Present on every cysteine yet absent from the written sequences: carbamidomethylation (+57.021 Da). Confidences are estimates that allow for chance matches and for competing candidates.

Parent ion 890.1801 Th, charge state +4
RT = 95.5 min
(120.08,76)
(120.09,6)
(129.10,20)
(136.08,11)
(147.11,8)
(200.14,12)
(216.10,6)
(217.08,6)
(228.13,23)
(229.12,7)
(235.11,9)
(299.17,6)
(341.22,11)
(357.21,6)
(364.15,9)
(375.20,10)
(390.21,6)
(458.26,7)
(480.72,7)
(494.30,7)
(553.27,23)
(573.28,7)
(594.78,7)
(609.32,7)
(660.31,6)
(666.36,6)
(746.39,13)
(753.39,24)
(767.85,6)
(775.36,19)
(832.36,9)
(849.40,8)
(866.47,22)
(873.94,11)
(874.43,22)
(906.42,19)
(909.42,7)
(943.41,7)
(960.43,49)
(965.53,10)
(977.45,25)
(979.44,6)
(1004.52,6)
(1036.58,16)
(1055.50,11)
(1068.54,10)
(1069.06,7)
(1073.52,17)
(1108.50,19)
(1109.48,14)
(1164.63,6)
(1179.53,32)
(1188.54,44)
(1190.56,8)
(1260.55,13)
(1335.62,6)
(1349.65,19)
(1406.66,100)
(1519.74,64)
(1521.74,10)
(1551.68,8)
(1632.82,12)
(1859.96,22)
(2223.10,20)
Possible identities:
- KLDTN(deam)SDGQLDFSEFLNLIGGLAMACHDSFLK, 98%
Mods: deamidation on N5 | Elemental formula: C156H241N39O52S2 | Calculated monoisotopic mass: 3556.6854 Da | Matched intensity: 77% | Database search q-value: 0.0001 | Protein match: Protein S100-A11 (S100A11, P31949) | Residues: 66-97 | Measured neutral mass: 3556.691 Da | Residues whose order the peaks leave open: K1-D3, G21-L22, S29-L31
What each peak is: 1406.66 is y13 | 120.08 is imm F | 1519.74 is y14 | 960.43 is b9 | 1188.54 is b11 | 1179.53 is y10 | 977.45 is y8 | 228.13 is int LN | 1859.96 is y17 | 129.10 is y1-H2O | 2223.10 is y20 | 1108.50 is y9 | 1349.65 is y12 | 906.42 is y7 | 775.36 is b7 | 1073.52 is b10 | 746.39 is y6 | 1632.82 is y15 | 200.14 is int LN-CO | 1055.50 is b10-H2O | 873.94 is y16 2+ | 341.22 is int LNL | 1068.54 is y19 2+ | 375.20 is int FLN | 364.15 is int FSE | 235.11 is int FS | 832.36 is b8 | 147.11 is y1 | 1551.68 is b14 | 594.78 is b11 2+ | 573.28 is b5 | 609.32 is y5 | 458.26 is b4 | 943.41 is b9-NH3 | 480.72 is b9 2+ | 494.30 is y4 | 229.12 is int LD | 299.17 is int GQL | 1335.62 is b12 | 217.08 is int DT | 660.31 is b6 | 357.21 is b3

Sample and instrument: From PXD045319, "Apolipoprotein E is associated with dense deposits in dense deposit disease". The material is from Homo sapiens. The sample: material: laser-microdissected glomeruli (FFPE kidney biopsy). The proteins were cleaved with trypsin.